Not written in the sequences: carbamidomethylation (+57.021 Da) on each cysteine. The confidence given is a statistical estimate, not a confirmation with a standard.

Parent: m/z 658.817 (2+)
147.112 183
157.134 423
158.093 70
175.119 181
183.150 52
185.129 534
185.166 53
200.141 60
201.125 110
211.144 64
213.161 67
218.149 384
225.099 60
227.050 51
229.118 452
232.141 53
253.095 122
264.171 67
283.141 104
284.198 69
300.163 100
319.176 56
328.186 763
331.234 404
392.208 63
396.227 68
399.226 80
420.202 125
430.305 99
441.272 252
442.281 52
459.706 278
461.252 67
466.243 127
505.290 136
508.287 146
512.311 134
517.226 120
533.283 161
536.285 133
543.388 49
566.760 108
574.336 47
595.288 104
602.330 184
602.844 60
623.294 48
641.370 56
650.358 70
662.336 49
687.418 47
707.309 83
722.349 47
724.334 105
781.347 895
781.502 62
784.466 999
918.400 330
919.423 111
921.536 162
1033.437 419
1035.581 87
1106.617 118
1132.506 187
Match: ALVDHGEEFSGR (confidence 99%)
Mods: none; Molecular formula: C56H85N17O20; Matched intensity: 52%; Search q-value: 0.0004; From protein: Cytochrome P450 2C13, male-specific (Cyp2c13, P20814); Protein positions: 86-97; Species: Rattus norvegicus; Observed mass: 1315.619 Da; Termini: one end was not made by the enzyme; Order not shown by the fragments: none
Fragment assignments: 175.119: y1, 232.141: y2, 319.176: y3, 466.243: y4, 595.288: y5, 724.334: y6, 781.347: y7, 918.400: y8, 459.706: y8 2+, 1033.437: y9, 517.226: y9 2+, 1132.506: y10, 566.760: y10 2+, 623.294: y11 2+, 185.129: b2, 284.198: b3, 399.226: b4, 536.285: b5, 722.349: b7, 158.093: y1-NH3, 707.309: y6-NH3, 157.134: a2, 508.287: a5, 185.166: internal LV-CO, 213.161: internal LV, 225.099: internal DH-CO, 253.095: internal DH, 328.186: internal LVD

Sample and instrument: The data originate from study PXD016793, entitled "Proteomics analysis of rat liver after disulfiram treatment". The analysed material came from Rattus norvegicus. Conditions of this sample: strain: Sprague-Dawley; material: liver; treatment: none (standard diet alone); dose: 0 mg/kg body weight; medium: standard diet; time: 12 weeks. Proteolysis: trypsin. Fragmentation was carried out by HCD, with Q Exactive as the instrument.